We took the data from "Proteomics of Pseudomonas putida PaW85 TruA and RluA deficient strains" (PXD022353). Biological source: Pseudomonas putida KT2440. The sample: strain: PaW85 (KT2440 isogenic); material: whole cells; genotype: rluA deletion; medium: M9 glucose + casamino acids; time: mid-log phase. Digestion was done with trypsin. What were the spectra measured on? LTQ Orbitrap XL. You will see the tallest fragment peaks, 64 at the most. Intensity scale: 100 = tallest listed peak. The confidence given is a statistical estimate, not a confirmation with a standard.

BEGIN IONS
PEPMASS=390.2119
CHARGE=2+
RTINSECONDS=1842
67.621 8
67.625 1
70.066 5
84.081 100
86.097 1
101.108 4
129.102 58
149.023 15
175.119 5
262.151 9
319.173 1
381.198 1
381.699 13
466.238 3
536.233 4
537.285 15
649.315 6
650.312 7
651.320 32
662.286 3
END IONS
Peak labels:
y1 +R: 175.119
y3 +SG: 319.173
y4 +F: 466.238
y5 +A: 537.285
y6 +N: 651.320
a1: 101.108
prec-NH3++: 381.699
immonium K-NH3: 84.081
Peptide candidates:
1. KNAFSGR - 99%
Modifications: none; Mass error: +0.8 ppm; Explained intensity: 59%; Species: Pseudomonas putida; Precursor neutral mass: 778.409 Da